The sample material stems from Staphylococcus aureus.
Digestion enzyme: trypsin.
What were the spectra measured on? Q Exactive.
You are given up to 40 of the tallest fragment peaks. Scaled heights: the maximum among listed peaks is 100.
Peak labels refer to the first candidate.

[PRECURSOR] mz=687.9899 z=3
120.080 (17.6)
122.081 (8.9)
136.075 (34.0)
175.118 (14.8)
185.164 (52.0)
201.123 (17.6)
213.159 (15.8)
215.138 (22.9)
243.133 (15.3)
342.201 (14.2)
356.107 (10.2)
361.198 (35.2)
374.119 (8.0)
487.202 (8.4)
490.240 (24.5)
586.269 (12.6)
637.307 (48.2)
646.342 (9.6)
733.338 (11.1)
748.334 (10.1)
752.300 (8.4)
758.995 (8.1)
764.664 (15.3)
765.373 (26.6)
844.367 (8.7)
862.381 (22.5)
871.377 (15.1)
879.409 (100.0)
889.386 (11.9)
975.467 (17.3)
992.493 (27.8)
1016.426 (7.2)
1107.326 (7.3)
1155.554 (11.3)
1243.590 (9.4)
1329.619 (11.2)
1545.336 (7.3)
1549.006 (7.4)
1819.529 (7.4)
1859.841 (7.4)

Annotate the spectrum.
[(175.118, "y1 +R"), (361.198, "y2 +W"), (490.240, "y3 +E"), (637.307, "y4 +F"), (765.373, "y5 +Q"), (879.409, "y6 +N"), (992.493, "y7 +I"), (1155.554, "y8 +Y"), (1329.619, "y10 +SS"), (213.159, "b2 +VI"), (342.201, "b3 +E"), (586.269, "b5 +ED"), (733.338, "b6 +F"), (748.334, "y5-NH3"), (862.381, "y6-NH3"), (975.467, "y7-NH3"), (889.386, "b8-H2O"), (185.164, "a2"), (215.138, "int. IE-CO"), (243.133, "int. IE"), (356.107, "int. EED-H2O"), (374.119, "int. EED"), (487.202, "int. IEED"), (120.080, "imm. F"), (136.075, "imm. Y")]

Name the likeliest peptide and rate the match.
- VIEEDFSSYINQFEWR [high]

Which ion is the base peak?
At m/z 879.409 the ion is y6, which denotes the last 6 residues (NQFEWR), charge 1+.